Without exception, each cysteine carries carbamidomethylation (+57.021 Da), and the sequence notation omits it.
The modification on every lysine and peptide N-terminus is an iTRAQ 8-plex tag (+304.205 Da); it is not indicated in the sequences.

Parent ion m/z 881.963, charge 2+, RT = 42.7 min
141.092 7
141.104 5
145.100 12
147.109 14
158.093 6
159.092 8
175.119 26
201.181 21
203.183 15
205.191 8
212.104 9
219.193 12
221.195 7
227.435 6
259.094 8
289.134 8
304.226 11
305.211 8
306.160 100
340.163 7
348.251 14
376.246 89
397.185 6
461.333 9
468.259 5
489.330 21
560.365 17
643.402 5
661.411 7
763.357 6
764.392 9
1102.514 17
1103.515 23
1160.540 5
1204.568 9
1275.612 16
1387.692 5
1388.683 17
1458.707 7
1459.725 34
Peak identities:
y2	306.160
b1	376.246
y1	175.119
y9 isotope	1103.515
b2	489.330
y9	1102.514
b3	560.365
a1	348.251
int(PN)	212.104
a2	461.333
y2-NH3	289.134
whole tag	305.211
Imm-W	159.092
int(PNQ)	340.163
b4	661.411
y6	763.357
int(PNQG)	397.185
y1-NH3	158.093
b4-H2O	643.402
y12	1387.692
Sequences that fit:
#1 AIATPNQGVWDMR - 99%
Elemental formula: C70[13C]7H123N22[15N]O22S
Monoisotopic mass: 1761.9139 Da
Matched intensity: 63%
Bond coverage: 7 of 12
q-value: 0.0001

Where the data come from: This one is from Capra hircus. Sample details: strain: Anhui white goat; material: ovary; itraq mix: prepubertal and pubertal ovaries. Digestion of the proteins employed trypsin. Tandem mass spectra were obtained on Q Exactive HF.